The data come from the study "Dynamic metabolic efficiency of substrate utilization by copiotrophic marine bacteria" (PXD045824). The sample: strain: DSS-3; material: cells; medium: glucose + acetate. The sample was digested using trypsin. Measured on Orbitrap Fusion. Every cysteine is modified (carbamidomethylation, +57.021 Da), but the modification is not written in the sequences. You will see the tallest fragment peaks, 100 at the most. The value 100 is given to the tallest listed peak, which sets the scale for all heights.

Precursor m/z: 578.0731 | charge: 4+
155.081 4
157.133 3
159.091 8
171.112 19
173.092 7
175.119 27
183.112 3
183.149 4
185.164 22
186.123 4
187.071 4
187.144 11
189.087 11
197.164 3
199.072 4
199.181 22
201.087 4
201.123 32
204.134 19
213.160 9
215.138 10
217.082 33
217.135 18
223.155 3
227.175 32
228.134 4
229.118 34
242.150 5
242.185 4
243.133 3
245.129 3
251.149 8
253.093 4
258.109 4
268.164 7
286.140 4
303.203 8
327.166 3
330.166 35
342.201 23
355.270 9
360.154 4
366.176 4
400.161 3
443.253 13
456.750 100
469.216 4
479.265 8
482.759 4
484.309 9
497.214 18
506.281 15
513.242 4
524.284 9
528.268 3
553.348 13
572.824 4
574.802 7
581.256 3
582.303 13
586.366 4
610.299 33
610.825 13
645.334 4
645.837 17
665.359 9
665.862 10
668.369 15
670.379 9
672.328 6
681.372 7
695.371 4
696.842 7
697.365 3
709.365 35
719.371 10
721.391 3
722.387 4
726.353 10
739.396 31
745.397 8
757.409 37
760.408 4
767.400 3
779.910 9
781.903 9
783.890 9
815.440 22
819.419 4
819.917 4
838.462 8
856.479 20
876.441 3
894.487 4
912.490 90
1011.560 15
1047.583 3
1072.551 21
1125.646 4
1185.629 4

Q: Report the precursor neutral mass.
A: 2308.263 Da, i.e. (m/z − 1.00728) × 4.

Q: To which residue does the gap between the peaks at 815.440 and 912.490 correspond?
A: Peak-to-peak difference 97.050; matches proline (P), residue mass 97.053.

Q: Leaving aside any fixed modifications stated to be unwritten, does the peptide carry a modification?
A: No reportable modification.

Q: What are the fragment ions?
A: 456.750 [y8^2+], 912.490 [y8], 757.409 [b7], 330.166 [internal TDL], 709.365 [internal PFDHIV], 610.299 [internal PFDHI], 739.396 [b7-H2O], 342.201 [internal DLL], 815.440 [y7], 1072.551 [b10], 856.479 [b8], 204.134 [y2], 497.214 [internal PFDH], 1011.560 [y9], 506.281 [y9^2+], 668.369 [y6], 553.348 [y5], 443.253 [internal TDLL], 355.270 [b3], 670.379 [b6], 484.309 [b4], 479.265 [b9^2+], 838.462 [b8-H2O], 303.203 [y3], 366.176 [internal DHI], 360.154 [internal PFD], 186.123 [y2-H2O], 513.242 [internal FDHI], 1185.629 [b11], 894.487 [y8-H2O], 242.185 [b2], 528.268 [b10-NH3^2+], 400.161 [internal FDH]

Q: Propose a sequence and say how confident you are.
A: KLIEEGSVTDLLVPFDHIVGK
Confidence in the match: secure, 99%
Next best: n/a

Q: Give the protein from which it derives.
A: DNA-directed RNA polymerase subunit beta (rpoB, Q5LMQ5, Ruegeria pomeroyi), residues 285 to 305.

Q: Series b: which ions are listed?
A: b2, b3, b4, b6, b7, b8, b9, b10 and b11.

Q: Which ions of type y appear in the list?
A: y2, y3, y5, y6, y7, y8 and y9.